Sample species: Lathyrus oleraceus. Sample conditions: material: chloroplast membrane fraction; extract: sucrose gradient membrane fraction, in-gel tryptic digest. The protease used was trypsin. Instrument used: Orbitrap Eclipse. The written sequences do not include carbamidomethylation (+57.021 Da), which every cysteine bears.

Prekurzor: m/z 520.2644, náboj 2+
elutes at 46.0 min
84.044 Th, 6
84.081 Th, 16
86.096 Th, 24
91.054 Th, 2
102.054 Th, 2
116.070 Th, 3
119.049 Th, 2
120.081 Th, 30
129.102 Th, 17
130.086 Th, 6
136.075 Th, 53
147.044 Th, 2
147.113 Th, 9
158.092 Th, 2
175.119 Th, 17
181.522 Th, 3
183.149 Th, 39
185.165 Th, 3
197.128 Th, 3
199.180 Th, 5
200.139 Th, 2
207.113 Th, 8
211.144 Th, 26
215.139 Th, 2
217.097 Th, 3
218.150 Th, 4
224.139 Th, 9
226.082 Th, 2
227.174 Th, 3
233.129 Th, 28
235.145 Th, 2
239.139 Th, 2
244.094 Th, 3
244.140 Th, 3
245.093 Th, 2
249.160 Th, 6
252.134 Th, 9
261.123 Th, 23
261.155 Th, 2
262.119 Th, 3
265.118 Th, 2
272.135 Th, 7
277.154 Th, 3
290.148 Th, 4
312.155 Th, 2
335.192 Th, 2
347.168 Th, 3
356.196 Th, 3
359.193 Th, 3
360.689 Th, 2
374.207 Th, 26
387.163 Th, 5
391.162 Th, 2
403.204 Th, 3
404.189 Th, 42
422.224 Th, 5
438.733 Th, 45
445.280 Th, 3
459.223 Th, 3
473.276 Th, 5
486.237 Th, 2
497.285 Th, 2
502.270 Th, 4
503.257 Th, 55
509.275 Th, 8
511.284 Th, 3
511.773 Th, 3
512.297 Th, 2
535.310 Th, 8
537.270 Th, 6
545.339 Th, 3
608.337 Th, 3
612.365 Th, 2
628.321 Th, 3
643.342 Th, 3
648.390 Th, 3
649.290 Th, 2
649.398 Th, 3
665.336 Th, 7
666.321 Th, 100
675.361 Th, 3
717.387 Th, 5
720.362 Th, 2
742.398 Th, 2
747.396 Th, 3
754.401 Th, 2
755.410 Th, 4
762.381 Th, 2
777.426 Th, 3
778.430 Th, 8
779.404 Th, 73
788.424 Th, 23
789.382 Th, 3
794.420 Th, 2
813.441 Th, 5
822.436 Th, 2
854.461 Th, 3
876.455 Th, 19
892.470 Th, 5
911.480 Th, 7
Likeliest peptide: YPLYVGGN(+0.98)R
P(correct): 0.98
Runners-up: n/a
Formula: C48H70N12O14
Calculated monoisotopic mass: 1038.5134 Da
Precursor mass error: +0.8 ppm
Backbone bonds with an ion: 8 of 8
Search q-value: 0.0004
From protein: Cytochrome f (petA, P00155)
Location: 181-189
Species: Pisum sativum
Measured neutral mass: 1038.514 Da
Peaks accounted for: 86.096: Imm-L/I | 136.075: Imm-Y | 158.092: y1-NH3 | 175.119: y1 | 183.149: internal-PL-CO | 211.144: internal-PL | 233.129: a2 | 249.160: internal-LY-CO | 252.134: y5^2 | 261.123: b2 | 272.135: y2-H2O | 277.154: internal-LY | 290.148: y2 | 347.168: y3 | 356.196: b3-H2O | 374.207: b3 | 387.163: y4-NH3 | 404.189: y4 | 438.733: y8^2 | 473.276: internal-PLYV | 503.257: y5 | 509.275: a4 | 537.270: b4 | 649.290: y6-NH3 | 666.321: y6 | 762.381: y7-NH3 | 779.404: y7 | 876.455: y8